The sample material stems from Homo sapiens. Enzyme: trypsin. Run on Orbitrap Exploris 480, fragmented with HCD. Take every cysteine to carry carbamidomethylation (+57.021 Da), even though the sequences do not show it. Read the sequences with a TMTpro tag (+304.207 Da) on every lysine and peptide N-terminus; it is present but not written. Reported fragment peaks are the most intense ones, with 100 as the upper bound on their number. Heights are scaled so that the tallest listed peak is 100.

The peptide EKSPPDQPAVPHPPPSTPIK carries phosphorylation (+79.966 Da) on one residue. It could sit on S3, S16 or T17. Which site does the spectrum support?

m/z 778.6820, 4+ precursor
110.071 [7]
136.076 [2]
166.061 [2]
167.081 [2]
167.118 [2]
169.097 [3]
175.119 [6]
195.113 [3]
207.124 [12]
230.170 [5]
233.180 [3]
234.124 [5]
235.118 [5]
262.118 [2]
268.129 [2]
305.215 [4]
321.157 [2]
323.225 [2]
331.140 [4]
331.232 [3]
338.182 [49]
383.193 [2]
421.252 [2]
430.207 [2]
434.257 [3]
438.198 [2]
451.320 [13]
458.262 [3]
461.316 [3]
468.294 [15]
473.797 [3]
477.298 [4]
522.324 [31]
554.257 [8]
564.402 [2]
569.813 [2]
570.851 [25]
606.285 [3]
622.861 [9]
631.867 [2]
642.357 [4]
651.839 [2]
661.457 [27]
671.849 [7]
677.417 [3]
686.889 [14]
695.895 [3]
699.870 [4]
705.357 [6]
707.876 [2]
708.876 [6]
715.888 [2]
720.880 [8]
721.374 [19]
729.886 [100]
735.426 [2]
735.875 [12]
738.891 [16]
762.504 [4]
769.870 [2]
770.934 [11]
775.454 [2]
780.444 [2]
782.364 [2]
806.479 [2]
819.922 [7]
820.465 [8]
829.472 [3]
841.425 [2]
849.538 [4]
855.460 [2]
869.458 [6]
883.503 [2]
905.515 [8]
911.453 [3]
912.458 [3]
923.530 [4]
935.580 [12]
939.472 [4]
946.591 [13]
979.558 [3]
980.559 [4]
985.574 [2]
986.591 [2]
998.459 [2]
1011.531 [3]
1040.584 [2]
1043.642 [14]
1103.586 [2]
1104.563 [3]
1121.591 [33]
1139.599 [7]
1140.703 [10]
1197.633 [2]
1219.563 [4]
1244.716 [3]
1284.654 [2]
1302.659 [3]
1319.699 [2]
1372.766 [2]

The assignment to S3 agrees with y7(2+) at 522.324, y8(2+) at 570.851 and y7 at 1043.642, while the assignment to S16 does not. y7(2+) at 522.324, y8(2+) at 570.851 and y7 at 1043.642 will fit S3 but will not fit T17. The location is S3: EKS[Phospho]PPDQPAVPHPPPSTPIK.

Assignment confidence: 99%
Fragment annotation: Imm-H = 110.071, whole tag = 305.215, y3(2+) = 331.232, int(PPST) = 383.193, b1 = 434.257, int(PPDQ) = 438.198, y1 = 451.320, b3-H3PO4(2+) = 468.294, y6(2+) = 473.797, y7(2+) = 522.324, y2 = 564.402, y8(2+) = 570.851, int(PPDQPA) = 606.285, b6-H3PO4(2+) = 622.861, y3 = 661.457, b6(2+) = 671.849, b7-H3PO4(2+) = 686.889, b7(2+) = 735.875, y4 = 762.504, b9-H3PO4(2+) = 770.934, b9(2+) = 819.922, b10-H3PO4(2+) = 820.465, y5 = 849.538, b10(2+) = 869.458, b3-H3PO4 = 935.580, y6 = 946.591, y7 = 1043.642, y8 = 1140.703, b6-H3PO4 = 1244.716, b7-H3PO4 = 1372.766